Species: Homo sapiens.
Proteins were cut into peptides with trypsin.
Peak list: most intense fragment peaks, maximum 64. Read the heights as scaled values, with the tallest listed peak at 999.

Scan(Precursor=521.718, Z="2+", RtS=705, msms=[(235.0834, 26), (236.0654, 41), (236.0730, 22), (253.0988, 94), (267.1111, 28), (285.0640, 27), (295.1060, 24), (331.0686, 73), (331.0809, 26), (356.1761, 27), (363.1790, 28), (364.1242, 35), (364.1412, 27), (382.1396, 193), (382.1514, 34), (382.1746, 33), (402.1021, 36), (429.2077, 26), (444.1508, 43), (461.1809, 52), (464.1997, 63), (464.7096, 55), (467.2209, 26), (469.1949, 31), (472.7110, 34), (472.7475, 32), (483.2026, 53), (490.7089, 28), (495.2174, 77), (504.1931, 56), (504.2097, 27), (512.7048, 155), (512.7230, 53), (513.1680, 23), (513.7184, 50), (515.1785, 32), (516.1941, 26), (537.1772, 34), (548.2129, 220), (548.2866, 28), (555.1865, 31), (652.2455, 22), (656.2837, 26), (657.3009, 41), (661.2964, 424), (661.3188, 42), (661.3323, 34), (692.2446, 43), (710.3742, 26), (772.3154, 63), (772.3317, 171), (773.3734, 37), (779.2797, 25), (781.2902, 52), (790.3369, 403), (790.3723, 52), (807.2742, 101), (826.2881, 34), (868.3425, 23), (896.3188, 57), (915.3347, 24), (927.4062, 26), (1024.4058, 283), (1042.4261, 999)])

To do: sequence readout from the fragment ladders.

Precursor at m/z 521.718 and 2+, hence neutral mass 1041.421 Da.

y ions: C-terminus first, starting mass water plus a proton (19.018):
y? 461.1809: +442.1631 = a gap that this step does not resolve
y? 548.2129: +87.0320 = S
y? 661.2964: +113.0835 = L/I
y? 790.3369: +129.0405 = E
y? 927.4062: +137.0693 = H
Whole peptide (MH+) minus the last y ion: 115.02 = D

b ladder (N-terminus first), start = proton (1.007):
b? 382.1396: +381.1323 = a gap that this step does not resolve
b? 495.2174: +113.0778 = L/I
b? 896.3188: +401.1014 = a gap that this step does not resolve
Subtract the last b ion from the whole peptide (MH+, less water): 128.10 = K

From b 896.3188, y 461.1809 and the neutral mass: 314.06 = a gap that this step does not resolve

Together the steps give DHELS{314.06}K, with each open stretch written as its mass. Read L as L or I.

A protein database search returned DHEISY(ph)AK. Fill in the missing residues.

The gap of 314.06 is Y(ph)A, calculated 314.067.
Peptide mass: 1041.417 Da (calculated).

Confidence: firm
Fragment assignments: 235.0834 b2-H2O | 267.1111 int. HE | 331.0686 int. SY(ph) | 364.1242 b3-H2O | 382.1396 b3 | 444.1508 y3-NH3 | 461.1809 y3 | 464.1997 y7 2+ | 495.2174 b4 | 512.7048 p-H2O 2+ | 548.2129 y4 | 661.2964 y5 | 772.3317 y6-H2O | 790.3369 y6 | 807.2742 b6-H2O | 896.3188 b7 | 927.4062 y7 | 1042.4261 p